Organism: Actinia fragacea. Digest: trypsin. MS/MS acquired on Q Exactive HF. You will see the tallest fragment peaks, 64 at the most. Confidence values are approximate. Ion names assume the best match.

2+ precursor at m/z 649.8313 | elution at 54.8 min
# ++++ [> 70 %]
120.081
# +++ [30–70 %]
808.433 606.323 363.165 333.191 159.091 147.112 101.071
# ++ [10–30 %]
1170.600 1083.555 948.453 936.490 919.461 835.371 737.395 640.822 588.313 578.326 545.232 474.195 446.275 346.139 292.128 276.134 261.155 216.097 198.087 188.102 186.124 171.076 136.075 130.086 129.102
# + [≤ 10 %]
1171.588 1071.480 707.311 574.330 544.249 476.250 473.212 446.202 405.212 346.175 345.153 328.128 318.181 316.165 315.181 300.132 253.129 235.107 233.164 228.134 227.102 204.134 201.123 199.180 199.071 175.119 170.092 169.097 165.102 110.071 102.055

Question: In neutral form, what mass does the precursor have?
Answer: From (m/z − 1.00728) × 2 we get 1297.648 Da.

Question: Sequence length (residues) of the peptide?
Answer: Its length is 10 residues.

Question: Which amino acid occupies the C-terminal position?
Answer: K = lysine.

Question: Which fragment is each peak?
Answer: 101.071 (a1), 120.081 (Imm-F), 129.102 (y1-H2O), 130.086 (y1-NH3), 136.075 (Imm-Y), 147.112 (y1), 159.091 (Imm-W), 188.102 (a2), 198.087 (b2-H2O), 199.071 (b2-NH3), 216.097 (b2), 235.107 (internal SF), 276.134 (internal FQ), 292.128 (internal YQ), 315.181 (y2-H2O), 316.165 (y2-NH3), 333.191 (y2), 345.153 (b3-H2O), 346.139 (b3-NH3), 363.165 (b3), 405.212 (internal YQI), 446.275 (y3), 473.212 (b4-H2O), 474.195 (b4-NH3), 476.250 (internal AYQI), 544.249 (b5-H2O), 545.232 (b5-NH3), 574.330 (y4), 640.822 (precursor-H2O++), 707.311 (b6-H2O), 737.395 (y5), 808.433 (y6), 835.371 (b7-H2O), 919.461 (y7-NH3), 936.490 (y7), 948.453 (b8-H2O), 1083.555 (y8), 1170.600 (y9)

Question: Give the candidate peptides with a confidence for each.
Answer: QSFQAYQIWK (0.99)

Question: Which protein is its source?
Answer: Endothelin-converting enzyme homolog isoform X1 (LOC116305239, A0A6P8IYD3, Actinia tenebrosa), residues 694 to 703.

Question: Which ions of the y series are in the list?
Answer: y1, y2, y3, y4, y5, y6, y7, y8 and y9.

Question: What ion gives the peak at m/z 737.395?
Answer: The peak at m/z 737.395 is assigned to y5, which represents the last 5 residues (YQIWK), charge 1+.